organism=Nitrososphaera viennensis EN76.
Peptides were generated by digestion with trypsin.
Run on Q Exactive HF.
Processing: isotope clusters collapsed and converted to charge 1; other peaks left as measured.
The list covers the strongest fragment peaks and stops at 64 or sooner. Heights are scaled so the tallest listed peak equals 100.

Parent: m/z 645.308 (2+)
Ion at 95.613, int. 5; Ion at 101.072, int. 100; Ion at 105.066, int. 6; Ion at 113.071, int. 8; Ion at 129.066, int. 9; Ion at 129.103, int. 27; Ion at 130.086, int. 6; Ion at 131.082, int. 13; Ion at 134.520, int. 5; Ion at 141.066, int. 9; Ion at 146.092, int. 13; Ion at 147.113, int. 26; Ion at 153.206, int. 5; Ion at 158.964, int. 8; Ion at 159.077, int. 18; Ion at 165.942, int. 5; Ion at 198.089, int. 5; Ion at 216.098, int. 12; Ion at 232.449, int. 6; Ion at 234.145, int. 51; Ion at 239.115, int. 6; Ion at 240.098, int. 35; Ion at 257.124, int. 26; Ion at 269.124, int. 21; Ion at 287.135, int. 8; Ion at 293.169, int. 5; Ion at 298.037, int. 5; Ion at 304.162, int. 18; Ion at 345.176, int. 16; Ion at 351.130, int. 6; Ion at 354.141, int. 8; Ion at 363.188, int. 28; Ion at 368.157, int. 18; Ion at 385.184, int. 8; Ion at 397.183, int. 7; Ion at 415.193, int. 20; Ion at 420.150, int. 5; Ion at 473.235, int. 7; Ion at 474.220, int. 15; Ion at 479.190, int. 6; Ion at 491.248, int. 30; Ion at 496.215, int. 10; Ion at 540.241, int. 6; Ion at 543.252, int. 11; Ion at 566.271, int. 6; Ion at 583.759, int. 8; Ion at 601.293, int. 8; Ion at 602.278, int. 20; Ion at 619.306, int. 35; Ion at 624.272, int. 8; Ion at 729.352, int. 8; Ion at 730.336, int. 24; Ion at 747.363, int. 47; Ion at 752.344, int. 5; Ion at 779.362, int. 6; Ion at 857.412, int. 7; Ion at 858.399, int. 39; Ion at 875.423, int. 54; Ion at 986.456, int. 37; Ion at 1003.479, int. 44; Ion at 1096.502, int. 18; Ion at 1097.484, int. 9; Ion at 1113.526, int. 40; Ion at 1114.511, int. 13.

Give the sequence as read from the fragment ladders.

Precursor m/z 645.308, charge 2+, neutral mass 1288.601 Da.

y series | from C-terminus | start H2O + H+ (19.018):
y1 147.113: +128.095 = K
y2 234.145: +87.032 = S
y3 363.188: +129.043 = E
y4 491.248: +128.060 = Q
y5 619.306: +128.058 = Q
y6 747.363: +128.057 = Q
y7 875.423: +128.060 = Q
y8 1003.479: +128.056 = Q
Delta mass, final y ion to intact peptide (MH+): 286.13 = residues left unassigned

b series, read from the N-terminus, beginning at a proton (1.007):
b2 159.077: +158.070 = a gap consistent with A + S, or G + T
b3 287.135: +128.058 = Q
b4 415.193: +128.058 = Q
b5 543.252: +128.059 = Q

Together the steps give [gap 158.070]QQQQQQESK, with each open stretch written as its mass.

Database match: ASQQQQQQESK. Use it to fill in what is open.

Gap 158.070 -> AS (158.069)
Peptide mass: 1288.601 Da (calculated).

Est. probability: 99%
Labelled peaks:
- immonium Q, 101.07
- y7, 875.42
- y2, 234.15
- y6, 747.36
- y8, 1003.48
- y9-H2O, 1113.53
- y7-NH3, 858.40
- y8-NH3, 986.46
- y5, 619.31
- y4, 491.25
- y3, 363.19
- y1-H2O, 129.10
- y1, 147.11
- internal QQ, 257.12
- y6-NH3, 730.34
- b3-H2O, 269.12
- y5-NH3, 602.28
- b4, 415.19
- b2, 159.08
- y3-H2O, 345.18
- y4-NH3, 474.22
- y9-NH3, 1114.51
- a2, 131.08
- internal SQ, 216.10
- b5, 543.25
- b2-H2O, 141.07
- y6-H2O, 729.35
- b3, 287.14
- internal QQQ, 385.18
- y5-H2O, 601.29
- b4-H2O, 397.18
- y7-H2O, 857.41
- y4-H2O, 473.24
- y9++, 566.27
- y1-NH3, 130.09
- internal SQ-H2O, 198.09